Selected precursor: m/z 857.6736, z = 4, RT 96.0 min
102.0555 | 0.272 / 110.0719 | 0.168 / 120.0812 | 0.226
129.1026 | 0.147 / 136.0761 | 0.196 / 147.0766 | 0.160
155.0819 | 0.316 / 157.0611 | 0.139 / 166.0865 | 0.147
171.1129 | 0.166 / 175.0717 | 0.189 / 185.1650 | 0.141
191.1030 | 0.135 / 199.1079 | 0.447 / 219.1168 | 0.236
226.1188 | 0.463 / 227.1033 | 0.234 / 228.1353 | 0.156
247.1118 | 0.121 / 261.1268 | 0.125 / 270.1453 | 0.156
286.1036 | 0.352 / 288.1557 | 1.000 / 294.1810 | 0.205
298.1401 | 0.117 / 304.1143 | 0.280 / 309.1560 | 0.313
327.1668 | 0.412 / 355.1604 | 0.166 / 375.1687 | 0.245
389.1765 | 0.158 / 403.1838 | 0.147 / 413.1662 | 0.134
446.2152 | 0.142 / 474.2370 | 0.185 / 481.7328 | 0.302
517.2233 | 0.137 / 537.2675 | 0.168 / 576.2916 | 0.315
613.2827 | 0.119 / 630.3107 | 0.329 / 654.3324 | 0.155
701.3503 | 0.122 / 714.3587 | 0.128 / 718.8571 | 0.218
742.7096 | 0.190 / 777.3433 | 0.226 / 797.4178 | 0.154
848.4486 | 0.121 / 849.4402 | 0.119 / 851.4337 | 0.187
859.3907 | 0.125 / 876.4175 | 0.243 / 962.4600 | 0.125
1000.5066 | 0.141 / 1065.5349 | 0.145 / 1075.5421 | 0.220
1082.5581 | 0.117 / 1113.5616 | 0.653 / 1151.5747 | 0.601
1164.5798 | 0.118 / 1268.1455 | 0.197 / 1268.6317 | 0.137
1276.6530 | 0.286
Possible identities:
#1 SSEVNIM[+15.9949]VPGATPEADLVEHALPEQFLNEFK [90%]
Elemental formula: C152H235N37O51S | Theoretical neutral mass: 3426.6653 Da | Precursor mass error: -0.0 ppm | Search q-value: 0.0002 | Protein's organism: Marchantia polymorpha | Observed mass: 3426.665 Da | Residues whose order the peaks leave open: P9-T12, P13-E14, A15-L22, P23-Q25, F26-L27, N28-E29, F30-K31
Ion assignments:
102.0555 | 0.272 <immonium E> / 110.0719 | 0.168 <immonium H> / 120.0812 | 0.226 <immonium F>
129.1026 | 0.147 <y1-H2O+> / 136.0761 | 0.196 <?> / 147.0766 | 0.160 <a2+>
155.0819 | 0.316 <int(PG)> / 157.0611 | 0.139 <b2-H2O+> / 166.0865 | 0.147 <?>
171.1129 | 0.166 <int(TP-CO)> / 175.0717 | 0.189 <b2+> / 185.1650 | 0.141 <?>
191.1030 | 0.135 <?> / 199.1079 | 0.447 <int(TP)> / 219.1168 | 0.236 <int(M[+15.9949]V-CO)>
226.1188 | 0.463 <int(PGA)> / 227.1033 | 0.234 <int(PE)> / 228.1353 | 0.156 <int(NI)>
247.1118 | 0.121 <int(M[+15.9949]V)> / 261.1268 | 0.125 <int(IM[+15.9949])> / 270.1453 | 0.156 <int(ATP)>
286.1036 | 0.352 <b3-H2O+> / 288.1557 | 1.000 <?> / 294.1810 | 0.205 <y2+>
298.1401 | 0.117 <int(PEA)> / 304.1143 | 0.280 <b3+> / 309.1560 | 0.313 <?>
327.1668 | 0.412 <int(PGAT)> / 355.1604 | 0.166 <int(PEQ)> / 375.1687 | 0.245 <int(NIM[+15.9949])>
389.1765 | 0.158 <?> / 403.1838 | 0.147 <b4+> / 413.1662 | 0.134 <int(PEAD)>
446.2152 | 0.142 <?> / 474.2370 | 0.185 <int(VNIM[+15.9949])> / 481.7328 | 0.302 <?>
517.2233 | 0.137 <b5+> / 537.2675 | 0.168 <y4+> / 576.2916 | 0.315 <y9++>
613.2827 | 0.119 <b6-NH3+> / 630.3107 | 0.329 <b6+> / 654.3324 | 0.155 <?>
701.3503 | 0.122 <?> / 714.3587 | 0.128 <?> / 718.8571 | 0.218 <?>
742.7096 | 0.190 <y19+++> / 777.3433 | 0.226 <b7+> / 797.4178 | 0.154 <y6+>
848.4486 | 0.121 <?> / 849.4402 | 0.119 <?> / 851.4337 | 0.187 <y23+++>
859.3907 | 0.125 <b8-NH3+> / 876.4175 | 0.243 <b8+> / 962.4600 | 0.125 <?>
1000.5066 | 0.141 <y17++> / 1065.5349 | 0.145 <?> / 1075.5421 | 0.220 <?>
1082.5581 | 0.117 <?> / 1113.5616 | 0.653 <y19++> / 1151.5747 | 0.601 <y9+>
1164.5798 | 0.118 <?> / 1268.1455 | 0.197 <?> / 1268.6317 | 0.137 <?>
1276.6530 | 0.286 <y23++>

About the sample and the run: The sample analysed here came from Marchantia polymorpha. The peptides result from digestion with trypsin. Instrument: Q Exactive, HCD.